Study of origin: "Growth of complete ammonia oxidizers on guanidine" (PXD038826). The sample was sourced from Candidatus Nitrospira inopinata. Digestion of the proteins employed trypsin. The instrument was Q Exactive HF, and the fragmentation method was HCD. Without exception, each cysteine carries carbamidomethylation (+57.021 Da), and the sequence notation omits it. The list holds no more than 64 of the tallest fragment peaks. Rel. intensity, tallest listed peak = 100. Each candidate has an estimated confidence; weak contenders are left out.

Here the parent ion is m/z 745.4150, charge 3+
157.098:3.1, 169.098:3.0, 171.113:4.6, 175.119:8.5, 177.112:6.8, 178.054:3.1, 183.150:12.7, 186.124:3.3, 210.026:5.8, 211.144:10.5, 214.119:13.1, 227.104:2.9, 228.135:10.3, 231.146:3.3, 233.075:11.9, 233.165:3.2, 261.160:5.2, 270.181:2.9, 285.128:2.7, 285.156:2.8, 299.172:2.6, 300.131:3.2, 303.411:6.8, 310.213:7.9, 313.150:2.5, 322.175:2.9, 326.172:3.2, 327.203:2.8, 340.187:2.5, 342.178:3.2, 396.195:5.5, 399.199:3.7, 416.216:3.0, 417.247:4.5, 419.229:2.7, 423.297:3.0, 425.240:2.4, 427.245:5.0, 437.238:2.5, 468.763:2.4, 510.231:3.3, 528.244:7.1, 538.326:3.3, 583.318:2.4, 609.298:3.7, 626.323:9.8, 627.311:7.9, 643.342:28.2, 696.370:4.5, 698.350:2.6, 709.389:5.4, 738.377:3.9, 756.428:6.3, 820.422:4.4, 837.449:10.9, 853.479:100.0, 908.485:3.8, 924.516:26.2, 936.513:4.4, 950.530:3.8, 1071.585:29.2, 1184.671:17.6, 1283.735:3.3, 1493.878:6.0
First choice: [Carbamyl]-AVQGNLDPLVLFAPLPEIER (confidence 85%)
Precursor error: +5.6 ppm
Cleavages seen: 14 of 19
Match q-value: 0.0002
Protein: Uroporphyrinogen decarboxylase (hemE, A0A0S4KT23)
Observed mass: 2233.223 Da
Stretches of unproven order: A1-V2, N5-L6, P8-L9, P16-E17, I18-E19
Fragment annotation: internal AP at 169.098 | y1 at 175.119 | internal PL-CO at 183.150 | a2 at 186.124 | internal PL at 211.144 | b2 at 214.119 | internal PE at 227.104 | internal VQ at 228.135 | internal LF-CO at 233.165 | internal LF at 261.160 | internal VQG at 285.156 | internal QGN at 300.131 | internal PLV at 310.213 | y5++ at 322.175 | internal LDP at 326.172 | internal LPE at 340.187 | b3 at 342.178 | b4 at 399.199 | y3 at 417.247 | internal PLVL at 423.297 | internal DPLV at 425.240 | y7++ at 427.245 | internal PLPE at 437.238 | b6-NH3 at 609.298 | b6 at 626.323 | y5 at 643.342 | y6 at 756.428 | y7 at 853.479 | y8 at 924.516 | y9 at 1071.585 | y10 at 1184.671 | y11 at 1283.735 | y13 at 1493.878